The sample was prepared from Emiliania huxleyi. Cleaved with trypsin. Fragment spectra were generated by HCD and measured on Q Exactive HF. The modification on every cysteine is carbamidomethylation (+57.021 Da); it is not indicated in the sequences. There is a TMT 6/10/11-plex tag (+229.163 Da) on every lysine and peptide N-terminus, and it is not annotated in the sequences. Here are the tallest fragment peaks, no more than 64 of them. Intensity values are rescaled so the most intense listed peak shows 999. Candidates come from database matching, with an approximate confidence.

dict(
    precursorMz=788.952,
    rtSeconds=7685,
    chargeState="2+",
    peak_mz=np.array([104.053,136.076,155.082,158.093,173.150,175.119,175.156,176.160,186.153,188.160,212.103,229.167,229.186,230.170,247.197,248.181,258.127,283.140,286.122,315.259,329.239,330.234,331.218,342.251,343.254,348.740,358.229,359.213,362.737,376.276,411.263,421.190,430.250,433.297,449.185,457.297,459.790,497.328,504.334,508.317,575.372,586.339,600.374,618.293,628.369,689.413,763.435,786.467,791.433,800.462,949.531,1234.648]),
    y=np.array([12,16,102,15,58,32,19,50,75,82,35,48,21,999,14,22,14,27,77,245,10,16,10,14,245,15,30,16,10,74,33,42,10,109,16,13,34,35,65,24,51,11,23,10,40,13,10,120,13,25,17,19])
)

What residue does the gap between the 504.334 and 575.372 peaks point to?
Observed difference: 71.038. Matching residue: alanine (A). Residue mass: 71.037.

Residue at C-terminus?
K, that is, lysine.

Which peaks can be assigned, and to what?
Imm-M = 104.05, Imm-Y = 136.08, tag ion = 230.17, PNA internal = 283.14, PGM internal = 286.12, a1+ = 315.26, b1+ = 343.25, y1+ = 376.28, y2+ = 433.30, PGMY internal = 449.19, b3+ = 497.33, y3+ = 504.33, y4+ = 575.37, a4+ = 600.37, b4+ = 628.37, y5+ = 689.41, a5+ = 763.44, y6+ = 786.47, b5+ = 791.43, y7+ = 949.53, y10+ = 1234.65

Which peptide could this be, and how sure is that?
LPGMYPNAAGK
Confidence in the match: confident, 99%

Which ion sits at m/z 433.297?
m/z 433.297 is y2+: the last 2 residues (GK), charge 1+.

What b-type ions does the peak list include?
b1, b3, b4 and b5.

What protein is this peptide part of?
Photosystem II 12 kDa extrinsic protein (EHUX00137_LOCUS38359, A0A6V2VZD9), residues 95 to 105 (not unique: other genes encoding it, 2).

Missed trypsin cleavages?
It has none.